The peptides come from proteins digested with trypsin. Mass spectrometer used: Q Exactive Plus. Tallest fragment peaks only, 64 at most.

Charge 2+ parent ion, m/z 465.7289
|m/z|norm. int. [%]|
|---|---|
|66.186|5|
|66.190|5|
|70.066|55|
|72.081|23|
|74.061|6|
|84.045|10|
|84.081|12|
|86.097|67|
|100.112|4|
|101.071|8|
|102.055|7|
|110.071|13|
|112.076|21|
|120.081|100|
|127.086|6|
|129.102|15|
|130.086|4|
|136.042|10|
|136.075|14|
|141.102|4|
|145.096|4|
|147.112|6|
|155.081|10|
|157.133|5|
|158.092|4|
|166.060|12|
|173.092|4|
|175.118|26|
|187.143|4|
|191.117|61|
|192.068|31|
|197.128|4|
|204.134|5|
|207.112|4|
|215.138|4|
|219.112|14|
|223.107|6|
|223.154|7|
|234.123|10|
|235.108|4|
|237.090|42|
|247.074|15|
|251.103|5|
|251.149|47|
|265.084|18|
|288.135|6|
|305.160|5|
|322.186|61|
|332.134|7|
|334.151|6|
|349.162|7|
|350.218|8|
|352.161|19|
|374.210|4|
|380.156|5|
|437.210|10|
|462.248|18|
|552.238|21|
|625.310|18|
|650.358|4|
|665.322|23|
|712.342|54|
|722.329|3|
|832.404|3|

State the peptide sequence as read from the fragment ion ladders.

The 2+ precursor ion, m/z 465.7289, has neutral mass 929.443 Da.

With water plus a proton (19.018) as the starting point, the y ladder from the C-terminus reads:
y1 175.118: +156.100 = R
y 349.162: +174.044 = a gap of unknown composition
y 462.248: +113.086 = L/I
y 625.310: +163.062 = Y
y 712.342: +87.032 = S
Intact peptide (MH+) less the final y ion: 218.11 = possibly A + F

These steps get as far as <gap 218.11>SYL<gap 174.044>R, leaving the gaps open. L stands for leucine or isoleucine, which have the same mass.

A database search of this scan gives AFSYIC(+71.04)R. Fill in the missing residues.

AF accounts for the 218.11 gap (calc. 218.106).
C(+71.04) accounts for the 174.044 gap (calc. 174.046).
Whole peptide: calculated 929.443 Da, measured 929.443.

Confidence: 90%
Annotated peaks:
* 175.12 = y1
* 349.16 = y2
* 462.25 = y3
* 625.31 = y4
* 712.34 = y5
* 219.11 = b2
* 158.09 = y1-NH3
* 332.13 = y2-NH3
* 288.14 = b3-H2O
* 191.12 = a2
* 86.10 = imm L/I
* 120.08 = imm F
* 136.08 = imm Y